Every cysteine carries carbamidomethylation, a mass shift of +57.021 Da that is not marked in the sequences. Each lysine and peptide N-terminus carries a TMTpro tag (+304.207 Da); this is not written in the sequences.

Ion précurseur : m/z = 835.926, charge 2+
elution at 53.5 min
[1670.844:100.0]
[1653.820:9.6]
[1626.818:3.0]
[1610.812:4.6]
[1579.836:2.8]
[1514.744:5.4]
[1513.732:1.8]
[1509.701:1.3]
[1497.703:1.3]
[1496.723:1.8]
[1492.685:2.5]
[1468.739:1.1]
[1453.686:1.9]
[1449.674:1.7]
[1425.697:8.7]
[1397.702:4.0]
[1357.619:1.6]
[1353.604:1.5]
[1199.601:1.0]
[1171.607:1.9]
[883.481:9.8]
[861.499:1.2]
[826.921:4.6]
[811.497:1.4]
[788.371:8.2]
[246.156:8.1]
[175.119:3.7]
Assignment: LGTVADCGVPEAR, carrying a sodium ion in place of a proton (+21.982 Da) at an undetermined site (confidence 40%)
Annotated peaks: [(175.119, "y1"), (246.156, "y2"), (788.371, "y7"), (826.921, "precursor-18^2+"), (883.481, "b6"), (1171.607, "a9"), (1199.601, "b9"), (1397.702, "a11"), (1425.697, "b11"), (1468.739, "a12"), (1496.723, "b12"), (1670.844, "precursor")]

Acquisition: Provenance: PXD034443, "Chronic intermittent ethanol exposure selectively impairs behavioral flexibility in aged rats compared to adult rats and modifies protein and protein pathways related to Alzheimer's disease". The sample analysed here came from Rattus norvegicus. Enzymatic digestion was performed using trypsin. Instrument used: Q Exactive HF.